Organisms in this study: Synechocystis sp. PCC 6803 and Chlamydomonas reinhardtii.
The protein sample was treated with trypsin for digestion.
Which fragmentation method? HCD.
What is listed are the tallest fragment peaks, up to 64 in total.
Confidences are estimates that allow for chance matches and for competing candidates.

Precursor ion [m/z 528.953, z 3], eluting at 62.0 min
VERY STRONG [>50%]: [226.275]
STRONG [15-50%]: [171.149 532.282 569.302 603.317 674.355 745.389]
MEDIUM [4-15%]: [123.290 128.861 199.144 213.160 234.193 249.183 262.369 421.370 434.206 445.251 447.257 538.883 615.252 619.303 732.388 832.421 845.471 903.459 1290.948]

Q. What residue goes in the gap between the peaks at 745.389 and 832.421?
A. The peaks are 87.032 apart, matching serine (S) with residue mass 87.032.

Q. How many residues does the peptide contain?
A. Residues: 19.

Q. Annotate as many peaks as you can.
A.
532.282 → y5+
674.355 → y7+
603.317 → y6+
171.149 → a2+
745.389 → y8+
569.302 → b8+
832.421 → y9+
199.144 → b2+
903.459 → y10+
445.251 → y4+

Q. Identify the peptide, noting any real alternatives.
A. VVGGAGGALASAAASAQAR (99%)

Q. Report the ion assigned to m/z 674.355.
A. m/z 674.355, ion y7+, the last 7 residues (AASAQAR), charge 1+.

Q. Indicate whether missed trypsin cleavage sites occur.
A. Count: 0.

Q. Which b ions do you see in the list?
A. b2 and b8.

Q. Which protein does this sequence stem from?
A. VWFA domain-containing protein (CHLRE_12g500550v5, A0A2K3D393, Chlamydomonas reinhardtii), residues 561 to 579.